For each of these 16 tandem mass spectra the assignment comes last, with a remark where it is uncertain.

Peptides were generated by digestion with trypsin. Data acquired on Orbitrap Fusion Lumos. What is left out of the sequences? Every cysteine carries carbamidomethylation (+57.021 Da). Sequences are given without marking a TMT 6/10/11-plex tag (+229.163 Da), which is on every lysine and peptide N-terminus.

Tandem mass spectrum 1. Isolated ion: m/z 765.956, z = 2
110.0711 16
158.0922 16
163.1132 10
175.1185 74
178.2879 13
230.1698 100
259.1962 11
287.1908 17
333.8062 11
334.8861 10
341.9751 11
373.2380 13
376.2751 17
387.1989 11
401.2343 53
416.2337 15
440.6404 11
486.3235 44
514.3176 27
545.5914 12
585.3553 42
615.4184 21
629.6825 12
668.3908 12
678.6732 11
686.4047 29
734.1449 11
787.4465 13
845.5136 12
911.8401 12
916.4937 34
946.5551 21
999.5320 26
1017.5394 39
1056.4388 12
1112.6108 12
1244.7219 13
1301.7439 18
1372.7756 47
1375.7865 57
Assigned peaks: 175.1185 [y1 +R], 615.4184 [y5], 845.5136 [y7 +TE], 946.5551 [y8 +T], 1244.7219 [y11 +NIA], 287.1908 [b1 +G], 401.2343 [b2 +N], 514.3176 [b3 +I], 585.3553 [b4 +A], 686.4047 [b5 +T], 787.4465 [b6 +T], 916.4937 [b7 +E], 1017.5394 [b8 +T], 158.0922 [y1-NH3], 668.3908 [b5-H2O], 999.5320 [b8-H2O], 1112.6108 [b9-H2O], 259.1962 [a1], 373.2380 [a2], 486.3235 [a3], 230.1698 [intact tag]
Rank 1: GNIATTETLLIR (confidence 99%)
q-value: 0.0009 | Neutral mass: 1529.897 Da

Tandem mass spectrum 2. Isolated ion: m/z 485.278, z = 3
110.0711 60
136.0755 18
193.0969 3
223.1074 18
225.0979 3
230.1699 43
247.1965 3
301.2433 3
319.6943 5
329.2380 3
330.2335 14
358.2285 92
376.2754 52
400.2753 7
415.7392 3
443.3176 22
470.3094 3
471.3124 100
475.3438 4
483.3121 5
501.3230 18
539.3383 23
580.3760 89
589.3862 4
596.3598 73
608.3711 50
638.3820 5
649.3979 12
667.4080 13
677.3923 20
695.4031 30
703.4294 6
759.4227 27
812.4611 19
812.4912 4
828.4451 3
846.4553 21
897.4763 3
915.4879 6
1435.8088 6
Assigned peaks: 376.2754 [y1 +K], 539.3383 [y2 +Y], 596.3598 [y3 +G], 759.4227 [y4 +Y], 846.4553 [y5 +S], 358.2285 [b1 +Q], 471.3124 [b2 +L], 608.3711 [b3 +H], 695.4031 [b4 +S], 915.4879 [b6 +YG], 828.4451 [y5-H2O], 677.3923 [b4-H2O], 897.4763 [b6-H2O], 330.2335 [a1], 443.3176 [a2], 580.3760 [a3], 667.4080 [a4], 225.0979 [int HS], 110.0711 [immonium H], 136.0755 [immonium Y], 230.1699 [intact tag]
Rank 1: QLHSYGYK (confidence 99%)
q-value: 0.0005 | Neutral mass: 1452.812 Da

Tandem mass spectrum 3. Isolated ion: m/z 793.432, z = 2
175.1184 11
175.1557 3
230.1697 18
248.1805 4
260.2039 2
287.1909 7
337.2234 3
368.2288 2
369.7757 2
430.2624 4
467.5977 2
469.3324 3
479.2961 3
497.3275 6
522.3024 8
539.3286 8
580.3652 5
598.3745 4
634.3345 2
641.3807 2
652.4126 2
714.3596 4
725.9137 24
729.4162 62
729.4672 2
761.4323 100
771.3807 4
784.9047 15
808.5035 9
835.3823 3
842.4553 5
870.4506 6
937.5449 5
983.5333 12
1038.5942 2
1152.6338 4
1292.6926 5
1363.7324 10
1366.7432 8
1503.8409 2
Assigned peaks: 175.1184 [y1 +R], 539.3286 [y5], 652.4126 [y6 +L], 808.5035 [y8 +GV], 937.5449 [y9 +E], 1038.5942 [y10 +T], 1152.6338 [y11 +N], 287.1909 [b1 +G], 835.3823 [b6], 368.2288 [y3-NH3], 522.3024 [y5-NH3], 714.3596 [b5-CH4SO], 771.3807 [b6-CH4SO], 870.4506 [b7-CH4SO], 983.5333 [b8-CH4SO], 761.4323 [parent-CH4SO++], 230.1697 [intact tag]
Rank 1: GM[Oxidation]NTEGVLPGPLR (confidence 99%)
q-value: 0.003 | Neutral mass: 1584.849 Da

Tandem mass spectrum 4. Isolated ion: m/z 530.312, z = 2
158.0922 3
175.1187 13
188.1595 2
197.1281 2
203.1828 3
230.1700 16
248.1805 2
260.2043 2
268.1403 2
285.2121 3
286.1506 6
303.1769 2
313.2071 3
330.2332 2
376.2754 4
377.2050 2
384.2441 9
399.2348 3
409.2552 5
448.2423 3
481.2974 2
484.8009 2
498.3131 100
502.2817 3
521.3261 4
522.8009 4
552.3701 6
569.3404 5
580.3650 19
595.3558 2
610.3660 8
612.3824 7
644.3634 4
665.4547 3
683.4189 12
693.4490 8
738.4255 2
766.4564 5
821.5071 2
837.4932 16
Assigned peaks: 175.1187 [y1 +R], 303.1769 [y2 +Q], 612.3824 [y5 +PVI], 683.4189 [y6 +A], 377.2050 [b1 +M[Oxidation]], 448.2423 [b2 +A], 644.3634 [b4 +PV], 158.0922 [y1-NH3], 286.1506 [y2-NH3], 399.2348 [y3-NH3], 595.3558 [y5-NH3], 384.2441 [b2-CH4SO], 481.2974 [b3-CH4SO], 580.3650 [b4-CH4SO], 693.4490 [b5-CH4SO], 821.5071 [b6-CH4SO], 498.3131 [parent-CH4SO++], 197.1281 [int PV], 230.1700 [intact tag]
Rank 1: M[Oxidation]APVIQR (confidence 99%)
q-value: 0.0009 | Neutral mass: 1058.609 Da

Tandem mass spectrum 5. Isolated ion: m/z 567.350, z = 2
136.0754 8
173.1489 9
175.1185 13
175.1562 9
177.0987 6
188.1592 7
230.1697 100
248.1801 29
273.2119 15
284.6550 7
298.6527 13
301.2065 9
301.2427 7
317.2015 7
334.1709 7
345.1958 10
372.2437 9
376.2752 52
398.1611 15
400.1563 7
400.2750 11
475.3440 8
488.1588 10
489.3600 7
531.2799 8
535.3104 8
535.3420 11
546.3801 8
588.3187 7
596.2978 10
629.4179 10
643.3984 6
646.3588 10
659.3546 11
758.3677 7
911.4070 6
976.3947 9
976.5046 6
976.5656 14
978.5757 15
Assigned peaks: 376.2752 [y1 +K], 475.3440 [y2 +V], 546.3801 [y3 +A], 301.2065 [b1 +A], 372.2437 [b2 +A], 588.3187 [b4 +SE], 659.3546 [b5 +A], 273.2119 [a1], 230.1697 [intact tag]
Rank 1: AASEAVK (confidence 90%)
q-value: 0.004 | Neutral mass: 1132.685 Da

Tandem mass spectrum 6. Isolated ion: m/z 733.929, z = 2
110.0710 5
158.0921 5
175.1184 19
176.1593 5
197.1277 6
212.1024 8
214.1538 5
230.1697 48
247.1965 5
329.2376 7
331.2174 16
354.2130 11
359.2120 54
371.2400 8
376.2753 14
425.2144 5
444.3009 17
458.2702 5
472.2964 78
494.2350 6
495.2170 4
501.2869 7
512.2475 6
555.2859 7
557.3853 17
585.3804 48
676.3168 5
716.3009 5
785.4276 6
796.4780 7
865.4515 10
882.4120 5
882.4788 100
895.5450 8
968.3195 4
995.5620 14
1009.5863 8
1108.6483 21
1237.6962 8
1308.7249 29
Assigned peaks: 175.1184 [y1 +R], 371.2400 [y3 +PV], 458.2702 [y4 +S], 785.4276 [y8], 882.4788 [y9 +P], 995.5620 [y10 +I], 1108.6483 [y11 +L], 359.2120 [b1 +E], 472.2964 [b2 +L], 585.3804 [b3 +I], 796.4780 [b6 +PGG], 895.5450 [b7 +V], 1009.5863 [b8 +N], 158.0921 [y1-NH3], 354.2130 [y3-NH3], 555.2859 [y5-NH3], 865.4515 [y9-NH3], 331.2174 [a1], 444.3009 [a2], 557.3853 [a3], 197.1277 [int PV], 212.1024 [int PGG], 425.2144 [int PGGVN], 512.2475 [int PGGVNS], 230.1697 [intact tag]
Rank 1: ELIPGGVNSPVR (confidence 99%)
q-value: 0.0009 | Neutral mass: 1465.843 Da

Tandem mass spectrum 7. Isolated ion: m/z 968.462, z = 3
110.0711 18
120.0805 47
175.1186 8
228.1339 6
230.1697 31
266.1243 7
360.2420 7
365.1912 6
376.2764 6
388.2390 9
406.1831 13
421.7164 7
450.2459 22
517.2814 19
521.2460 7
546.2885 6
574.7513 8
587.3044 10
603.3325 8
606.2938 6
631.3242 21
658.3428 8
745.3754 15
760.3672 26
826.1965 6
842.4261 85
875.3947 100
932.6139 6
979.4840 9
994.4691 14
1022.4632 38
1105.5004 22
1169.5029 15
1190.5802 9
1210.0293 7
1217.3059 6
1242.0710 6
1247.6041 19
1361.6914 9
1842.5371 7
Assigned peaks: 175.1186 [y1 +R], 450.2459 [y4 +GAF], 587.3044 [y5 +H], 388.2390 [b2 +GT], 517.2814 [b3 +E], 631.3242 [b4 +N], 760.3672 [b5 +E], 875.3947 [b6 +D], 1022.4632 [b7 +F], 360.2420 [a2], 603.3325 [a4], 994.4691 [a7], 228.1339 [int LN], 266.1243 [int HGA], 406.1831 [int GPNH], 110.0711 [immonium H], 120.0805 [immonium F], 230.1697 [intact tag]
Rank 1: GTENEDFMFLNLGPNHPSSHGAFR (confidence 90%)
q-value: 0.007 | Neutral mass: 2902.364 Da

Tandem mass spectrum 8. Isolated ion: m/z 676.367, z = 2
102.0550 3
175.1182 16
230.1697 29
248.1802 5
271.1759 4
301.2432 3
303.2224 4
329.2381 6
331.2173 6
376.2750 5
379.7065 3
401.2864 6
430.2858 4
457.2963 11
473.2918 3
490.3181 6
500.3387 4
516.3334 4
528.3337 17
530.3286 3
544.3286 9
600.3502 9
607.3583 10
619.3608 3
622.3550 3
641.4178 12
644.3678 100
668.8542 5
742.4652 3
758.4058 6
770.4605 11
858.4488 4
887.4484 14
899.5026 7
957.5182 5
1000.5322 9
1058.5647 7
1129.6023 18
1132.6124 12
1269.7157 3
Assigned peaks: 175.1182 [y1 +R], 401.2864 [y3 +LI], 530.3286 [y4 +E], 331.2173 [b1 +T], 430.2858 [b2 +V], 544.3286 [b3 +N], 271.1759 [y2-NH3], 858.4488 [y7-CH4SO], 957.5182 [y8-CH4SO], 758.4058 [b5-CH4SO], 887.4484 [b6-CH4SO], 1000.5322 [b7-CH4SO], 303.2224 [a1], 516.3334 [a3], 644.3678 [parent-CH4SO++], 102.0550 [immonium E], 230.1697 [intact tag]
Rank 1: TVNM[Oxidation]MELIR (confidence 55%); alternatively TVNMM[Oxidation]ELIR (confidence 30%)
The site of the modification is ambiguous.
Neutral mass: 1350.719 Da

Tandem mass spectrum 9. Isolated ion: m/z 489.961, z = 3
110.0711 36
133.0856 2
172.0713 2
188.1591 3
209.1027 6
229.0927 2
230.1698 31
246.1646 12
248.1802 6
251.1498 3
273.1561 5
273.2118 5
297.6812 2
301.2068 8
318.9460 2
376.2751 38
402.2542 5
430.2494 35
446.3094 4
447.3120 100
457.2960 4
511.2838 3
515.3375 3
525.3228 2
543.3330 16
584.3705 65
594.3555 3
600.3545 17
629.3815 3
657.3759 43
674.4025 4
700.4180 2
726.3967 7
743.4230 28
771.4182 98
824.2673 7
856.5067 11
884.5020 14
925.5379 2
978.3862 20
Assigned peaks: 376.2751 [y1 +K], 447.3120 [y2 +A], 584.3705 [y3 +H], 925.5379 [y7], 301.2068 [b1 +A], 430.2494 [b2 +E], 543.3330 [b3 +L], 600.3545 [b4 +G], 657.3759 [b5 +G], 771.4182 [b6 +N], 884.5020 [b7 +I], 511.2838 [b8++ +H], 525.3228 [b3-H2O], 273.2118 [a1], 402.2542 [a2], 515.3375 [a3], 629.3815 [a5], 743.4230 [a6], 856.5067 [a7], 172.0713 [int GN], 209.1027 [int HA], 229.0927 [int GGN], 251.1498 [int IH], 110.0711 [immonium H], 230.1698 [intact tag]
Rank 1: AELGGNIHAK (confidence 99%)
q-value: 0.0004 | Neutral mass: 1466.861 Da

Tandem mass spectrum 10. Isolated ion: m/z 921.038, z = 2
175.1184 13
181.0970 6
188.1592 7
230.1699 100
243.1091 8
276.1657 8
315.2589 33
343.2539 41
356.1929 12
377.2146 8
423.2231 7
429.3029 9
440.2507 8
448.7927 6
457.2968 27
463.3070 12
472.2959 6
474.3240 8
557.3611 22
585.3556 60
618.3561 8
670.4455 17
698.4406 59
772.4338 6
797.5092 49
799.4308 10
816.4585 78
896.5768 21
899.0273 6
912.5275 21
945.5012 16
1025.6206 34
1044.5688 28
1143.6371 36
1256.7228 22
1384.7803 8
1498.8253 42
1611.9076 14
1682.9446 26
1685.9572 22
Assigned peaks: 175.1184 [y1 +R], 276.1657 [y2 +T], 377.2146 [y3 +T], 618.3561 [y5 +LQ], 816.4585 [y7 +PT], 945.5012 [y8 +E], 1044.5688 [y9 +V], 1143.6371 [y10 +V], 1256.7228 [y11 +L], 1384.7803 [y12 +Q], 1498.8253 [y13 +N], 343.2539 [b1 +I], 457.2968 [b2 +N], 585.3556 [b3 +Q], 698.4406 [b4 +L], 797.5092 [b5 +V], 896.5768 [b6 +V], 1025.6206 [b7 +E], 799.4308 [y7-NH3], 315.2589 [a1], 429.3029 [a2], 557.3611 [a3], 670.4455 [a4], 912.5275 [parent-NH3++], 243.1091 [int NQ], 356.1929 [int NQL], 440.2507 [int PTLQ], 230.1699 [intact tag]
Rank 1: INQLVVEPTLQTTR (confidence 99%)
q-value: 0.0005 | Neutral mass: 1840.061 Da

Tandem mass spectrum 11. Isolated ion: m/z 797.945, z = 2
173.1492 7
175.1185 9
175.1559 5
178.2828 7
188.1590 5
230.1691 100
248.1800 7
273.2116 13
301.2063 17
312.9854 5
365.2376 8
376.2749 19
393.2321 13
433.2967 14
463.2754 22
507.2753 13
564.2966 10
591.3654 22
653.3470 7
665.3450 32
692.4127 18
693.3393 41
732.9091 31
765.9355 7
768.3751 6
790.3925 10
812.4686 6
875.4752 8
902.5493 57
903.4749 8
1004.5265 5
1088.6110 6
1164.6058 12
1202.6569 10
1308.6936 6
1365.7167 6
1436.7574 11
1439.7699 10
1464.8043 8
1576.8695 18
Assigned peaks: 376.2749 [y1 +K], 433.2967 [y2 +G], 591.3654 [y4 +GT], 692.4127 [y5 +T], 902.5493 [y7 +PL], 1088.6110 [y9 +GE], 1202.6569 [y10 +N], 393.2321 [b1 +Y], 507.2753 [b2 +N], 564.2966 [b3 +G], 693.3393 [b4 +E], 790.3925 [b5 +P], 903.4749 [b6 +L], 1004.5265 [b7 +T], 365.2376 [a1], 665.3450 [a4], 875.4752 [a6], 230.1691 [intact tag]
Rank 1: YNGEPLTGTGK (confidence 99%)
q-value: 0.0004 | Neutral mass: 1593.875 Da

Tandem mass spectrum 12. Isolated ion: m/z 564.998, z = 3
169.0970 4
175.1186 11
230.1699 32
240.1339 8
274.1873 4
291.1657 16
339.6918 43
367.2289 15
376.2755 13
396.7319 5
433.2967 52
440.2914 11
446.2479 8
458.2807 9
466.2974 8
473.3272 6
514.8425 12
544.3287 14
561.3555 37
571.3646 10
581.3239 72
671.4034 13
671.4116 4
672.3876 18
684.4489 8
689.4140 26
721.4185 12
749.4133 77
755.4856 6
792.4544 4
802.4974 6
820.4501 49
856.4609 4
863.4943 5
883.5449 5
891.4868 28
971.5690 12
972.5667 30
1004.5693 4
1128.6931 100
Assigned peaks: 376.2755 [y1 +K], 433.2967 [y2 +G], 561.3555 [y3 +Q], 689.4140 [y4 +Q], 802.4974 [y5 +I], 367.2289 [b1 +H], 466.2974 [b2 +V], 581.3239 [b3 +D], 291.1657 [b3++], 339.6918 [b4++ +P], 749.4133 [b5 +A], 820.4501 [b6 +A], 891.4868 [b7 +A], 446.2479 [b7++], 1004.5693 [b8 +I], 544.3287 [y3-NH3], 671.4034 [y4-H2O], 672.3876 [y4-NH3], 721.4185 [a5], 792.4544 [a6], 863.4943 [a7], 169.0970 [int PA], 240.1339 [int PAA], 230.1699 [intact tag]
Rank 1: HVDPAAAIQQGK (confidence 99%)
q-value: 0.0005 | Neutral mass: 1691.972 Da

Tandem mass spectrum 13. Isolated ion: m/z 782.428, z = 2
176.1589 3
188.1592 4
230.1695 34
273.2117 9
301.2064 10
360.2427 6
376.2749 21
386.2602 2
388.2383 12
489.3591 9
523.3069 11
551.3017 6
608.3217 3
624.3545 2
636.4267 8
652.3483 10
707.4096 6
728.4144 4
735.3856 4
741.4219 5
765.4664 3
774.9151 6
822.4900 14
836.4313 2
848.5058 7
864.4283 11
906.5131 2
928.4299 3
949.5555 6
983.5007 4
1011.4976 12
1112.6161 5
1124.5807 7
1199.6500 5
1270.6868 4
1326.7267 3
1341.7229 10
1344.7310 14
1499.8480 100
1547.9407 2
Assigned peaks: 376.2749 [y1 +K], 489.3591 [y2 +L], 636.4267 [y3 +F], 765.4664 [y4 +E], 301.2064 [b1 +A], 388.2383 [b2 +S], 551.3017 [b3 +Y], 652.3483 [b4 +T], 928.4299 [b6 +M[Oxidation]E], 848.5058 [y5-CH4SO], 949.5555 [y6-CH4SO], 1112.6161 [y7-CH4SO], 1199.6500 [y8-CH4SO], 735.3856 [b5-CH4SO], 864.4283 [b6-CH4SO], 1011.4976 [b7-CH4SO], 1124.5807 [b8-CH4SO], 273.2117 [a1], 360.2427 [a2], 523.3069 [a3], 624.3545 [a4], 230.1695 [intact tag]
Rank 1: ASYTM[Oxidation]EFLK (confidence 99%)
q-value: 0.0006 | Neutral mass: 1562.841 Da

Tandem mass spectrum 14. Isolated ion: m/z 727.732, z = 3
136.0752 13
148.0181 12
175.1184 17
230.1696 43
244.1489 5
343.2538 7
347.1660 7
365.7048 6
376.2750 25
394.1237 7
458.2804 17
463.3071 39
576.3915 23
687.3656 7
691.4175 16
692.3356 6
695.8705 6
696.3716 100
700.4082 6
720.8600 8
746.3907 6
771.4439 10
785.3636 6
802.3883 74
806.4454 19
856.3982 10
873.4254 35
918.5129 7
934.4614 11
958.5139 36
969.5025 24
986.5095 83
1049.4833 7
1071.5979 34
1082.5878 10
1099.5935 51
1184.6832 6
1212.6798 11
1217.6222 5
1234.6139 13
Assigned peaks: 376.2750 [y1 +K], 463.3071 [y2 +S], 576.3915 [y3 +L], 691.4175 [y4 +D], 806.4454 [y5 +D], 969.5025 [y6 +Y], 1082.5878 [y7 +I], 687.3656 [b4], 802.3883 [b5 +D], 873.4254 [b6 +A], 986.5095 [b7 +L], 1099.5935 [b8 +I], 1212.6798 [b9 +I], 785.3636 [b5-NH3], 856.3982 [b6-NH3], 958.5139 [a7], 1071.5979 [a8], 1184.6832 [a9], 394.1237 [int YDD], 136.0752 [immonium Y], 230.1696 [intact tag]
Rank 1: DRGEDALIIYDDLSK (confidence 99%)
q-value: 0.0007 | Neutral mass: 2180.174 Da

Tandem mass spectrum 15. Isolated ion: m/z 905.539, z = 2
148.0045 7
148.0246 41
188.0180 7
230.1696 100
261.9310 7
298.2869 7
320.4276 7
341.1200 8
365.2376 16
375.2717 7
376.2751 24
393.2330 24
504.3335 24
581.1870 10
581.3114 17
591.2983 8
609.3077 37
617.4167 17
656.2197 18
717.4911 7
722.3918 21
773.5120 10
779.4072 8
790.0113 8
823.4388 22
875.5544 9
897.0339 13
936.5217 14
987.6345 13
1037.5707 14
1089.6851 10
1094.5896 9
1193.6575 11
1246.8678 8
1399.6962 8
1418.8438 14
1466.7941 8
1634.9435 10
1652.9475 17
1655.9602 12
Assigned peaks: 376.2751 [y1 +K], 504.3335 [y2 +Q], 617.4167 [y3 +L], 773.5120 [y5 +GV], 987.6345 [y7 +LT], 393.2330 [b1 +Y], 609.3077 [b3 +SE], 722.3918 [b4 +L], 823.4388 [b5 +T], 936.5217 [b6 +L], 1037.5707 [b7 +T], 1094.5896 [b8 +G], 1193.6575 [b9 +V], 591.2983 [b3-H2O], 365.2376 [a1], 581.3114 [a3], 897.0339 [parent-NH3++], 230.1696 [intact tag]
Rank 1: YSELTLTGVLQK (confidence 99%)
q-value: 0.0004 | Neutral mass: 1809.063 Da

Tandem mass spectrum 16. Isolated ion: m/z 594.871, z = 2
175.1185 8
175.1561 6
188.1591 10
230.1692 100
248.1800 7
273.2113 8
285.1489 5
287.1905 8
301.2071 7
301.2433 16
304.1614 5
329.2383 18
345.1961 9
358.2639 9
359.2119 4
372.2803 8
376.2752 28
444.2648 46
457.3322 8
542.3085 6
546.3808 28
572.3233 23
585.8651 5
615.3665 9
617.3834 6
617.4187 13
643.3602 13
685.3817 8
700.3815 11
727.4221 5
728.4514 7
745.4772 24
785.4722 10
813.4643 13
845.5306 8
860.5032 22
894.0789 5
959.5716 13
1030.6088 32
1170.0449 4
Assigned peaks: 376.2752 [y1 +K], 546.3808 [y3 +GL], 617.4187 [y4 +A], 745.4772 [y5 +Q], 860.5032 [y6 +D], 329.2383 [b1 +V], 444.2648 [b2 +D], 572.3233 [b3 +Q], 643.3602 [b4 +A], 700.3815 [b5 +G], 813.4643 [b6 +L], 358.2639 [y1-H2O], 728.4514 [y5-NH3], 301.2433 [a1], 615.3665 [a4], 785.4722 [a6], 585.8651 [parent-H2O++], 230.1692 [intact tag]
Rank 1: VDQAGLK (confidence 99%)
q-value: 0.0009 | Neutral mass: 1187.727 Da